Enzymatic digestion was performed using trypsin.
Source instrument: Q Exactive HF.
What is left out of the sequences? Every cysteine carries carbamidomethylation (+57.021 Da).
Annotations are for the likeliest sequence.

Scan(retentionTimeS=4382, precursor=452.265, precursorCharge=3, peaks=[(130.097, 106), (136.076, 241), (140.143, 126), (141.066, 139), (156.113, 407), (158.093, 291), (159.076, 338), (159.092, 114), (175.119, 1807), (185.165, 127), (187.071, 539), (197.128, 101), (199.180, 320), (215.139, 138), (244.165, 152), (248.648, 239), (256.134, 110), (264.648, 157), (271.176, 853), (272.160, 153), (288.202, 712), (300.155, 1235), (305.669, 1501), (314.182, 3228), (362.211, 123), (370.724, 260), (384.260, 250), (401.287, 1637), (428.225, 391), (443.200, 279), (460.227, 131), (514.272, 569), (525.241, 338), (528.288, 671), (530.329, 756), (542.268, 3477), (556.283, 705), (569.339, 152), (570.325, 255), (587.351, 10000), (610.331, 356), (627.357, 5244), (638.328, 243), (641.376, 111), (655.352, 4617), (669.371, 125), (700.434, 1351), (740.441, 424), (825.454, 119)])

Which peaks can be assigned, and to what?
* 158.09 = y1-17
* 159.08 = internal-GE-28
* 175.12 = y1
* 187.07 = internal-GE
* 271.18 = y2-17
* 288.20 = y2
* 300.16 = internal-IGE
* 384.26 = y3-17
* 401.29 = y3
* 428.23 = b4
* 443.20 = internal-GRDN
* 514.27 = a5
* 525.24 = b5-17
* 530.33 = y4
* 542.27 = b5
* 569.34 = y5-18
* 570.33 = y5-17
* 587.35 = y5
* 627.36 = a6
* 638.33 = b6-17
* 655.35 = b6
* 700.43 = y6
* 825.45 = b8

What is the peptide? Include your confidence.
VGRDNLIGEIIR (near certain)

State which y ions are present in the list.
y1, y2, y3, y4, y5 and y6.

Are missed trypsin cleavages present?
1 missed, following R3.

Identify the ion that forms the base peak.
You are looking at y5 at m/z 587.351, which corresponds to the last 5 residues (GEIIR), charge 1+.

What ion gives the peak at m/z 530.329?
The ion y4 accounts for m/z 530.329: the last 4 residues (EIIR), charge 1+.